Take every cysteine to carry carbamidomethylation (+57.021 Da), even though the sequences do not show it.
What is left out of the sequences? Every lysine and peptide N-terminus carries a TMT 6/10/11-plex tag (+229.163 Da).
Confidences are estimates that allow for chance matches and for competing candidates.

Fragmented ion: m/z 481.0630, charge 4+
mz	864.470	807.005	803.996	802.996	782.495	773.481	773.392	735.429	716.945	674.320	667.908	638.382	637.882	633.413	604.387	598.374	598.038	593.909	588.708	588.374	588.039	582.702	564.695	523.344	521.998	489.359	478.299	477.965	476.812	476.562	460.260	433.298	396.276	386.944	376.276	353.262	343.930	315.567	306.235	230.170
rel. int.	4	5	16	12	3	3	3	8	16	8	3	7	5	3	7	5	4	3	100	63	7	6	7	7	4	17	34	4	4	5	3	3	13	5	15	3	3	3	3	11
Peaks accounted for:
y1 +K: 376.276
y2 +L: 489.359
y3 +D: 604.387
y4 +M: 735.429
y5 +E: 864.470
y7++ +KL: 667.908
b2+++ +KK: 315.567
b3+++ +L: 353.262
b4++ +E: 593.909
b4+++: 396.276
b6++ +MD: 716.945
b6+++: 478.299
b7++ +L: 773.481
precursor-H2O++++: 476.562
precursor-NH3++++: 476.812
whole tag: 230.170
Candidates, best first: {"KKLEMDLK": 0.99}
Cleavages seen: 7 of 7; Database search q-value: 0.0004; Precursor neutral mass: 1920.223 Da; Stretches of unproven order: none

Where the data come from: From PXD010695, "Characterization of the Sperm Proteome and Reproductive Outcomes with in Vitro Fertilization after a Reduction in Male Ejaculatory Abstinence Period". The biological material was derived from Homo sapiens. The sample: material: sperm from semen; clinical group: normal. The peptides come from proteins digested with trypsin. Setup: Orbitrap Fusion, HCD.